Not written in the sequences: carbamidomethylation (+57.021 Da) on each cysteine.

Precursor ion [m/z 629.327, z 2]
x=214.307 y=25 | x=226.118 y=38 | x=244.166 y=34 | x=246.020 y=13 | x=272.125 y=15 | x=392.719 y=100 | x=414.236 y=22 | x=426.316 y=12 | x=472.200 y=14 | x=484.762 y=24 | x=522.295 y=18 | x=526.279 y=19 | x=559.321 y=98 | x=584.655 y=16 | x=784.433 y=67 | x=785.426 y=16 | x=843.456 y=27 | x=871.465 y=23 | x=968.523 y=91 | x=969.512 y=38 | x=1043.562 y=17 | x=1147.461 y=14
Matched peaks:
392.719 → y6++
559.321 → y4
968.523 → y8
784.433 → y6
226.118 → internal PQ
484.762 → y8++
871.465 → y7
526.279 → y9-H2O++
272.125 → b3-H2O
Peptide call: TSTPSPQPSK[+72.0211]R (0.40); alternatively anything else (0.60)
Neutral mass: 1256.639 Da

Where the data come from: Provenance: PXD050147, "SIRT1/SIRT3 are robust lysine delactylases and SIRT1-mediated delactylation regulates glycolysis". The sample analysed here came from Homo sapiens. The study asks whether the sirtuins SIRT1 and SIRT3 remove lysine lactylation (Kla) and which proteins they target. Proteins from wild-type, SIRT1 knockout and SIRT3 knockout HepG2 cells were digested, and lactylated or acetylated peptides were enriched with pan-specific antibodies and quantified. Recorded for this sample: strain: HepG2; material: cells; health: hepatoblastoma; genotype: wild type; extract: lysine lactylation peptide enrichment (pan anti-Kla). The digestion used trypsin. Fragmentation: HCD; instrument: Q Exactive HF.